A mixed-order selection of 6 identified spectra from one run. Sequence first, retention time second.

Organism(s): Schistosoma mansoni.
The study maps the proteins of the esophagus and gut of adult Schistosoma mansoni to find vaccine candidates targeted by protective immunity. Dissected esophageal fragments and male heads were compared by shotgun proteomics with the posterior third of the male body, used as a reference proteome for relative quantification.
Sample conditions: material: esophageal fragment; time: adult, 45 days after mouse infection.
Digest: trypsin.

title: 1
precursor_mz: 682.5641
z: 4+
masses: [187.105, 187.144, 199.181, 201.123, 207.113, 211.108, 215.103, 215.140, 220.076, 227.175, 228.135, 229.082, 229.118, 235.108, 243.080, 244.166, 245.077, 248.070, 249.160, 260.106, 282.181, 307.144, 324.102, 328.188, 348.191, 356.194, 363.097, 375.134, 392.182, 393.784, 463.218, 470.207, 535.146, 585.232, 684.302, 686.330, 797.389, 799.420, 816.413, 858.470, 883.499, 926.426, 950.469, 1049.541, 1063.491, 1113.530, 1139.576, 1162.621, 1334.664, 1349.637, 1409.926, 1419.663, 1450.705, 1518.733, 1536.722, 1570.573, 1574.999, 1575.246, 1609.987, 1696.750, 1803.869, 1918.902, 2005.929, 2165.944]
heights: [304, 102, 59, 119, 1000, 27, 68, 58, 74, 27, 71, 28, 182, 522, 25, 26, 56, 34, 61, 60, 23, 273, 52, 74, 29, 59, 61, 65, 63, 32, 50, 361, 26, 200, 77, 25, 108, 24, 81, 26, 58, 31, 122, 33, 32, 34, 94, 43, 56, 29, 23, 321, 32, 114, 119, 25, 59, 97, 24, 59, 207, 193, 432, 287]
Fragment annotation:
- 201.123: int LD-CO
- 207.113: a2+
- 215.103: int DV
- 220.076: int C(+57.02)S-CO
- 229.118: int LD
- 235.108: b2+
- 248.070: int C(+57.02)S
- 260.106: int VC(+57.02)
- 307.144: y2+
- 324.102: int YC(+57.02)
- 328.188: int LDV
- 348.191: b3+
- 363.097: int C(+57.02)SD
- 375.134: int DVC(+57.02)
- 392.182: int YLD
- 463.218: b4+
- 470.207: y3+
- 585.232: y4+
- 684.302: y5+
- 797.389: y6+
- 816.413: y13++
- 926.426: y7+
- 1063.491: y8+
- 1419.663: y11+
- 1518.733: y12+
- 1803.869: y15+
- 1918.902: y16+
- 2005.929: y17+
- 2165.944: y18+
Top hit: AYLDVC(+57.02)SDGDLVAERHELVDYC(+57.02)K, confident, 99%
tR = 52.5 min

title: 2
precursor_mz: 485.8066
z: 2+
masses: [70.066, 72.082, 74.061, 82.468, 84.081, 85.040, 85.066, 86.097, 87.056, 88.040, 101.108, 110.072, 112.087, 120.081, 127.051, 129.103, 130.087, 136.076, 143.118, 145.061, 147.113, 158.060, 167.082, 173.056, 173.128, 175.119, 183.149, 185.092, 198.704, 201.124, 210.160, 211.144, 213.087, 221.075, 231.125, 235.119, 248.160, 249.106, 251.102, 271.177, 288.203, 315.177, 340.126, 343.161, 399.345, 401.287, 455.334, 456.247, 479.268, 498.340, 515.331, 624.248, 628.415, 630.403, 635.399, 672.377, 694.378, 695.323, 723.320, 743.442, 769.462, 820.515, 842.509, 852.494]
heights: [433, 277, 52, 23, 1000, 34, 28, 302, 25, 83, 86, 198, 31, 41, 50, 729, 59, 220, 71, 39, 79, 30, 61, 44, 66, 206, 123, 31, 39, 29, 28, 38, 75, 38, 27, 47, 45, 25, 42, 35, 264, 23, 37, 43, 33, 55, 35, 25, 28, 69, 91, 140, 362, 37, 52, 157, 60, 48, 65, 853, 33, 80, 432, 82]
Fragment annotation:
- 72.082: immonium V
- 84.081: immonium K-NH3
- 86.097: immonium L/I
- 87.056: immonium N
- 88.040: immonium D
- 101.108: a1+
- 112.087: immonium R-NH3
- 175.119: y1+
- 210.160: b2-H2O+
- 211.144: b2-NH3+
- 271.177: y2-NH3+
- 288.203: y2+
- 343.161: int DLN
- 401.287: y3+
- 456.247: int DLNI
- 515.331: y4+
- 628.415: y5+
- 743.442: y6+
- 842.509: y7+
Top hit: KVDLNIIR, confident, 99%
tR = 38.0 min

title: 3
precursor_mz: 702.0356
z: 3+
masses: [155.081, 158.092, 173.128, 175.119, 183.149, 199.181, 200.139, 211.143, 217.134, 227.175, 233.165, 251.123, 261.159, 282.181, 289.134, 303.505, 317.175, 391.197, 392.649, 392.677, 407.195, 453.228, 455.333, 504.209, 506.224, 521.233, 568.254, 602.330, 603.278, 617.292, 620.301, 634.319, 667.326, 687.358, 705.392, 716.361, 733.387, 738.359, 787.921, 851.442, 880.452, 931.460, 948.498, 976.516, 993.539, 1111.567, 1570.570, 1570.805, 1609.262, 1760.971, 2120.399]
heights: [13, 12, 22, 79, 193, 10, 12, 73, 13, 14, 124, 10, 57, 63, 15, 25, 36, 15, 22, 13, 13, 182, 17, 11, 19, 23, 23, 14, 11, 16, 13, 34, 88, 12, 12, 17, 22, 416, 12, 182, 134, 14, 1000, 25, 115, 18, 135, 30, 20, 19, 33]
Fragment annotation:
- 158.092: y1-NH3+
- 175.119: y1+
- 183.149: int PI-CO
- 211.143: int PI
- 233.165: a2+
- 261.159: b2+
- 282.181: int PIA
- 289.134: y2-NH3+
- 391.197: int YNL
- 407.195: int KDY
- 453.228: y3+
- 506.224: int DYNL
- 521.233: int KDYN
- 568.254: y4+
- 667.326: y5+
- 738.359: y6+
- 851.442: y7+
- 880.452: b7+
- 931.460: y8-NH3+
- 948.498: y8+
- 976.516: b8-NH3+
- 993.539: b8+
- 1111.567: y9+
Top hit: FIVKDYNLYPIAVDFMR, confident, 99%
tR = 73.6 min

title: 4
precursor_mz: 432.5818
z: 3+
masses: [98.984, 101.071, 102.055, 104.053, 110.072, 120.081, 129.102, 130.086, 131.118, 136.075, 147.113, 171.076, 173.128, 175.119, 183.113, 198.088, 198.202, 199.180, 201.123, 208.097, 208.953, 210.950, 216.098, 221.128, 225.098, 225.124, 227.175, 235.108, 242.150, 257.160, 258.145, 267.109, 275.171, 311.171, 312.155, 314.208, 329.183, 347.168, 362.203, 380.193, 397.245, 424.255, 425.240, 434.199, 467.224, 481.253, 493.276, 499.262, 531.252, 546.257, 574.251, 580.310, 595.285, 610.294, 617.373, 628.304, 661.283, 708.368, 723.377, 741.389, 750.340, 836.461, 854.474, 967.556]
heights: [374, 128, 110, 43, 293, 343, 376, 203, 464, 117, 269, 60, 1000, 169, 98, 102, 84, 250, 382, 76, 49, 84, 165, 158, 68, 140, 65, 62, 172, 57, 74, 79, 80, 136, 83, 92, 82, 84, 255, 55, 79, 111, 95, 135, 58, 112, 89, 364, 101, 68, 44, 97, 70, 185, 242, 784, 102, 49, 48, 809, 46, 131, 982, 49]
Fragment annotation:
- 101.071: immonium Q
- 102.055: immonium E
- 110.072: immonium H
- 129.102: y1-H2O+
- 130.086: y1-NH3+
- 147.113: y1+
- 173.128: int SI-CO
- 183.113: int SI-H2O
- 198.088: int QS-H2O
- 199.180: int IL-CO
- 201.123: int SI
- 216.098: int QS
- 225.098: int HS
- 225.124: b2-NH3+
- 227.175: int IL
- 242.150: b2+
- 257.160: y2-H2O+
- 258.145: y2-NH3+
- 267.109: int EH
- 275.171: y2+
- 311.171: b3-H2O+
- 312.155: b3-NH3+
- 314.208: int SIL
- 329.183: b3+
- 362.203: y3+
- 380.193: int IEH
- 424.255: b4-H2O+
- 425.240: b4-NH3+
- 467.224: int IEHS
- 481.253: y4-H2O+
- 493.276: int LIEH
- 499.262: y4+
- 610.294: y5-H2O+
- 628.304: y5+
- 723.377: y6-H2O+
- 741.389: y6+
- 836.461: y7-H2O+
- 854.474: y7+
- 967.556: y8+
Top hit: IQSILIEHSQK, confident, 99%
tR = 31.9 min

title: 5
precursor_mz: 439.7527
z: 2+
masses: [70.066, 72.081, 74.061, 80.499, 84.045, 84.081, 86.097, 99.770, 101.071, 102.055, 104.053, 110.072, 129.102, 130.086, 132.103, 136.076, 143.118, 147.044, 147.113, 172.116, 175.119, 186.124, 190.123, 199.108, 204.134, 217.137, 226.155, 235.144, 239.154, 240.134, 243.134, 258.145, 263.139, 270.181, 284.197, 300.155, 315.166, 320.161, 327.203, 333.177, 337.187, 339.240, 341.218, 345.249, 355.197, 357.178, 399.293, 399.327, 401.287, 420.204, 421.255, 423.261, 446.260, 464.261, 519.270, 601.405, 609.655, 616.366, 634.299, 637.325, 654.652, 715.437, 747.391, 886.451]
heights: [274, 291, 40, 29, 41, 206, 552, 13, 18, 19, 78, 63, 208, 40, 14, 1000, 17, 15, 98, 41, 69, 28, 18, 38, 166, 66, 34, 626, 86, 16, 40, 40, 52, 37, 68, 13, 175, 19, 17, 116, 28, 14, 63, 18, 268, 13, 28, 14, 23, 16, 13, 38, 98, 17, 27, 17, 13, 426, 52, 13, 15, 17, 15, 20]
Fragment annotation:
- 72.081: immonium V
- 84.045: immonium E-H2O
- 84.081: immonium K-NH3
- 86.097: immonium L/I
- 102.055: immonium E
- 129.102: y1-H2O+
- 130.086: y1-NH3+
- 136.076: immonium Y
- 147.113: y1+
- 186.124: y2-H2O+
- 204.134: y2+
- 235.144: a2+
- 243.134: int IE
- 263.139: b2+
- 270.181: int VGL
- 284.197: int GLI
- 300.155: int IEG
- 315.166: y3-H2O+
- 320.161: b3+
- 333.177: y3+
- 446.260: y4+
- 616.366: y6+
- 715.437: y7+
Top hit: YVGLIEGK, confident, 99%
tR = 36.6 min

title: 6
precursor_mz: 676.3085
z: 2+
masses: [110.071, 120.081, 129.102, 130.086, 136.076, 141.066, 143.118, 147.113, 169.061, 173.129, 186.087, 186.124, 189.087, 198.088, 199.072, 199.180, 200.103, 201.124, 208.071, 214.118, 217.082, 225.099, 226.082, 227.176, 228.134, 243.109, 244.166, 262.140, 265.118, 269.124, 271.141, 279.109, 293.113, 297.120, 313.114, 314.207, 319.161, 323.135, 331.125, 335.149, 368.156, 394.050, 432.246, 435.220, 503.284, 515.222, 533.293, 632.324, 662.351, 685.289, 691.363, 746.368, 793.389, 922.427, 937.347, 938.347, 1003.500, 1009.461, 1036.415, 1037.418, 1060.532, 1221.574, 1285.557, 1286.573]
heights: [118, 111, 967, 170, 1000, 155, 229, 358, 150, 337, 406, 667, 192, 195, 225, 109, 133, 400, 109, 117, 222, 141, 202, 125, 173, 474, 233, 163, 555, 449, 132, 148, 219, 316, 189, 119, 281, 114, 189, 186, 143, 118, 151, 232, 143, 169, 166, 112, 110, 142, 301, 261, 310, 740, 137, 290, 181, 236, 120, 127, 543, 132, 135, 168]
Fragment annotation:
- 129.102: y1-H2O+
- 130.086: y1-NH3+
- 147.113: y1+
- 189.087: a2+
- 199.072: b2-H2O+
- 217.082: b2+
- 313.114: b3-H2O+
- 331.125: b3+
- 435.220: y4+
- 662.351: y6+
- 793.389: y7+
- 922.427: y8+
Top hit: DTNVEMNLNSSK, confident, 99%
Probably mixed in: ANGAAAVGKFEGNM(+15.99)GTTLGDK [z=3] - b2+ 186.087, b3+ 243.109, y2+ 262.140, y3+ 319.161, y4+ 432.246, y5+ 533.293, y7+ 691.363, y10+ 1009.461
tR = 34.3 min